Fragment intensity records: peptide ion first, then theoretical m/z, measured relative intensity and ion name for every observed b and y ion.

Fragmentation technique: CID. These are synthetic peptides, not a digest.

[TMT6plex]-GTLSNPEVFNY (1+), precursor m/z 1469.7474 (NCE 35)
-----
(501.323, 9) (b3)
(588.355, 16) (b4)
(702.398, 78) (b5)
(768.356, 6) (y6)
(799.451, 6) (b6)
(882.399, 2) (y7)
(928.494, 81) (b7)
(1027.562, 100) (b8)
(1174.631, 69) (b9)
(1288.673, 61) (b10)
-----

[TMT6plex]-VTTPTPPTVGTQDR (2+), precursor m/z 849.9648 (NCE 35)
-----
(329.239, 24) (b1)
(430.286, 22) (b2)
(485.751, 6) (y9^2)
(519.252, 1) (y4)
(531.334, 38) (b3)
(576.274, 9) (y5)
(584.801, 3) (y11^2)
(675.342, 4) (y6)
(685.849, 9) (y13^2)
(729.434, 36) (b5)
(776.390, 3) (y7)
(826.487, 1) (b6)
(873.442, 5) (y8)
(970.495, 46) (y9)
(1024.588, 6) (b8)
(1071.543, 5) (y10)
(1123.656, 10) (b9)
(1168.596, 100) (y11)
(1180.677, 2) (b10)
(1269.643, 20) (y12)
(1281.725, 2) (b11)
(1370.691, 51) (y13)
(1409.784, 1) (b12)
(1524.811, 19) (b13)
-----

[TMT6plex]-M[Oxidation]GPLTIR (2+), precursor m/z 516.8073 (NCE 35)
-----
(175.119, 100) (y1)
(644.364, 50) (b4)
(656.409, 100) (y6)
(745.412, 100) (b5)
(858.496, 100) (b6)
-----

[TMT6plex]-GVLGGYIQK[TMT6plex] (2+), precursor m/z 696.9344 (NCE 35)
-----
(287.192, 23) (b1)
(376.276, 41) (y1)
(386.260, 59) (b2)
(499.344, 53) (b3)
(504.334, 47) (y2)
(556.366, 26) (b4)
(613.387, 18) (b5)
(617.418, 45) (y3)
(776.450, 49) (b6)
(780.482, 17) (y4)
(837.503, 33) (y5)
(889.534, 42) (b7)
(894.525, 100) (y6)
(1007.609, 89) (y7)
(1017.593, 45) (b8)
(1106.677, 12) (y8)
-----

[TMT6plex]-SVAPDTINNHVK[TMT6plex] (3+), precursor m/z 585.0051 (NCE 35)
-----
(306.705, 15) (y3^2)
(363.727, 9) (y4^2)
(376.276, 64) (y1)
(416.271, 6) (b2)
(420.748, 15) (y5^2)
(475.344, 52) (y2)
(477.290, 9) (y6^2)
(487.308, 15) (b3)
(527.814, 100) (y7^2)
(612.403, 18) (y3)
(633.854, 18) (y9^2)
(639.836, 52) (b10^2)
(669.372, 3) (y10^2)
(689.370, 36) (b11^2)
(699.387, 64) (b5)
(718.907, 6) (y11^2)
(726.446, 9) (y4)
(800.435, 24) (b6)
(840.489, 9) (y5)
(913.519, 12) (b7)
(1027.562, 6) (b8)
(1141.605, 12) (b9)
-----

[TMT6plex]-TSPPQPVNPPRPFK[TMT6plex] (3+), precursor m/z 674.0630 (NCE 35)
-----
(310.702, 2) (y3^2)
(331.218, 11) (b1)
(376.276, 7) (y1)
(388.753, 1) (y4^2)
(418.250, 21) (b2)
(485.805, 16) (y6^2)
(515.303, 2) (b3)
(523.344, 1) (y2)
(542.827, 5) (y7^2)
(592.361, 1) (y8^2)
(612.355, 2) (b4)
(620.397, 19) (y3)
(640.887, 33) (y9^2)
(700.896, 9) (b11^2)
(704.917, 4) (y10^2)
(740.414, 21) (b5)
(753.443, 24) (y11^2)
(801.970, 100) (y12^2)
(822.957, 3) (b13^2)
(837.467, 2) (b6)
(845.486, 40) (y13^2)
(873.551, 2) (y5)
(936.535, 5) (b7)
(970.604, 11) (y6)
(1050.578, 9) (b8)
(1084.646, 5) (y7)
(1280.768, 9) (y9)
(1505.879, 2) (y11)
-----

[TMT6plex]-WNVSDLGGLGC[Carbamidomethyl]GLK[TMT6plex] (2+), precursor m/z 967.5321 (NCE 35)
-----
(376.276, 14) (y1)
(416.250, 9) (b1)
(489.360, 4) (y2)
(530.292, 18) (b2)
(546.381, 8) (y3)
(629.361, 17) (b3)
(706.412, 8) (y4)
(716.393, 7) (b4)
(759.911, 3) (y13^2)
(763.433, 30) (y5)
(831.420, 100) (b5)
(876.517, 8) (y6)
(933.539, 17) (y7)
(944.504, 22) (b6)
(990.560, 28) (y8)
(1001.525, 11) (b7)
(1058.547, 13) (b8)
(1103.644, 77) (y9)
(1171.631, 13) (b9)
(1218.671, 9) (y10)
(1228.652, 5) (b10)
(1305.703, 28) (y11)
(1388.683, 4) (b11)
(1404.772, 6) (y12)
(1445.704, 2) (b12)
(1518.815, 12) (y13)
(1558.789, 8) (b13)
-----

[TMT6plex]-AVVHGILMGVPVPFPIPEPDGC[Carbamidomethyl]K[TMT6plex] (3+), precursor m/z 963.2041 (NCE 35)
-----
(301.207, 1) (b1)
(318.705, 6) (b4^2)
(347.216, 18) (b5^2)
(376.276, 12) (y1)
(400.276, 3) (b2)
(403.758, 22) (b6^2)
(460.300, 24) (b7^2)
(499.344, 12) (b3)
(516.255, 39) (y7^2)
(525.820, 12) (b8^2)
(536.306, 2) (y2)
(554.331, 61) (b9^2)
(572.797, 2) (y8^2)
(593.328, 16) (y3)
(603.865, 74) (b10^2)
(621.323, 28) (y9^2)
(636.403, 7) (b4)
(694.858, 10) (y10^2)
(701.926, 46) (b12^2)
(708.355, 4) (y4)
(743.384, 100) (y11^2)
(750.452, 2) (b13^2)
(792.918, 3) (y12^2)
(805.408, 28) (y5)
(806.509, 17) (b6)
(823.986, 29) (b14^2)
(841.445, 85) (y13^2)
(872.513, 9) (b15^2)
(890.979, 6) (y14^2)
(919.593, 24) (b7)
(929.055, 48) (b16^2)
(934.450, 7) (y6)
(977.581, 2) (b17^2)
(985.010, 3) (y16^2)
(1031.503, 98) (y7)
(1042.102, 10) (b18^2)
(1050.633, 11) (b8)
(1090.629, 4) (b19^2)
(1098.094, 1) (y18^2)
(1107.655, 8) (b9)
(1126.605, 4) (y19^2)
(1144.587, 6) (y8)
(1148.142, 6) (b20^2)
(1176.653, 3) (b21^2)
(1195.134, 2) (y20^2)
(1206.723, 98) (b10)
(1241.640, 47) (y9)
(1244.668, 1) (y21^2)
(1256.668, 13) (b22^2)
(1294.203, 1) (y22^2)
(1303.776, 1) (b11)
(1388.708, 8) (y10)
(1402.844, 74) (b12)
(1485.761, 59) (y11)
(1499.897, 2) (b13)
(1584.829, 4) (y12)
(1646.965, 11) (b14)
(1681.882, 35) (y13)
(1837.972, 1) (y15)
(1857.102, 5) (b16)
-----

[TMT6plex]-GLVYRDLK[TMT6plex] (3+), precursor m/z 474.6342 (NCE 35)
-----
(376.276, 100) (y1)
(400.276, 22) (b2)
(409.758, 44) (b5^2)
(462.279, 22) (y5^2)
(467.271, 89) (b6^2)
(489.360, 67) (y2)
(499.344, 67) (b3)
(511.813, 11) (y6^2)
(523.813, 11) (b7^2)
(604.387, 78) (y3)
(662.407, 33) (b4)
-----

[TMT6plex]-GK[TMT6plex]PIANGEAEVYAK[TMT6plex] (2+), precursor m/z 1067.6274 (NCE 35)
-----
(376.276, 33) (y1)
(447.313, 17) (y2)
(610.376, 33) (y3)
(644.450, 67) (b2)
(709.445, 33) (y4)
(713.409, 25) (b10^2)
(762.943, 25) (b11^2)
(854.586, 33) (b4)
(879.993, 8) (b13^2)
(909.524, 25) (y6)
(924.535, 25) (y13^2)
(925.624, 17) (b5)
(1038.567, 8) (y7)
(1039.666, 42) (b6)
(1095.588, 25) (y8)
(1096.688, 8) (b7)
(1209.631, 17) (y9)
(1225.730, 25) (b8)
(1280.668, 33) (y10)
(1296.768, 8) (b9)
(1425.810, 42) (b10)
(1490.805, 100) (y12)
(1524.879, 33) (b11)
(1687.942, 25) (b12)
(1758.979, 42) (b13)
-----

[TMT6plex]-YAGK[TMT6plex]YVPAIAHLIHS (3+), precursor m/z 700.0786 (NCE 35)
-----
(243.109, 9) (y2)
(356.193, 4) (y3)
(393.234, 2) (b1)
(439.779, 3) (b4^2)
(464.271, 2) (b2)
(469.277, 2) (y4)
(521.292, 11) (b3)
(529.311, 1) (y10^2)
(570.845, 36) (b6^2)
(606.336, 3) (y5)
(619.371, 61) (b7^2)
(654.889, 12) (b8^2)
(677.373, 4) (y6)
(711.431, 15) (b9^2)
(746.950, 58) (b10^2)
(815.479, 39) (b11^2)
(817.983, 1) (y13^2)
(853.501, 4) (y14^2)
(872.022, 89) (b12^2)
(928.564, 100) (b13^2)
(958.547, 12) (y9)
(1041.613, 1) (b5)
(1140.682, 7) (b6)
(1421.856, 1) (b9)
(1492.893, 3) (b10)
-----

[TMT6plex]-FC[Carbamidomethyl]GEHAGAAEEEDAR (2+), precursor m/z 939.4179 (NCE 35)
-----
(361.183, 4) (y3)
(377.239, 7) (b1)
(474.207, 1) (y9^2)
(490.226, 8) (y4)
(494.729, 2) (b7^2)
(509.725, 3) (y10^2)
(530.248, 4) (b8^2)
(537.269, 6) (b2)
(565.766, 7) (b9^2)
(578.255, 1) (y11^2)
(594.291, 5) (b3)
(619.268, 19) (y5)
(630.287, 3) (b10^2)
(671.287, 1) (y13^2)
(694.809, 13) (b11^2)
(723.333, 41) (b4)
(748.311, 6) (y6)
(751.302, 28) (y14^2)
(759.330, 5) (b12^2)
(816.844, 16) (b13^2)
(819.348, 14) (y7)
(852.362, 12) (b14^2)
(860.392, 90) (b5)
(890.385, 24) (y8)
(947.406, 19) (y9)
(988.451, 9) (b7)
(1018.444, 23) (y10)
(1059.488, 13) (b8)
(1130.525, 10) (b9)
(1155.503, 32) (y11)
(1259.568, 19) (b10)
(1284.545, 6) (y12)
(1341.567, 10) (y13)
(1388.610, 13) (b11)
(1501.597, 19) (y14)
(1517.653, 10) (b12)
(1632.680, 100) (b13)
(1703.717, 9) (b14)
-----

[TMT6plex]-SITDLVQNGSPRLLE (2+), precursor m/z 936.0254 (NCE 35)
-----
(317.202, 4) (b1)
(386.222, 1) (y7^2)
(430.286, 8) (b2)
(443.243, 2) (y8^2)
(530.330, 8) (y4)
(531.334, 7) (b3)
(556.807, 2) (y10^2)
(613.349, 3) (y11^2)
(627.382, 10) (y5)
(646.361, 48) (b4)
(670.862, 4) (y12^2)
(714.414, 7) (y6)
(721.386, 16) (y13^2)
(749.415, 18) (b12^2)
(759.445, 17) (b5)
(771.436, 28) (y7)
(777.928, 25) (y14^2)
(805.957, 39) (b13^2)
(858.513, 20) (b6)
(862.499, 100) (b14^2)
(885.479, 31) (y8)
(986.572, 12) (b7)
(1013.537, 6) (y9)
(1100.615, 8) (b8)
(1112.606, 12) (y10)
(1157.636, 5) (b9)
(1225.690, 37) (y11)
(1244.668, 9) (b10)
(1340.717, 6) (y12)
(1341.721, 15) (b11)
(1441.765, 8) (y13)
(1554.849, 4) (y14)
(1610.906, 1) (b13)
-----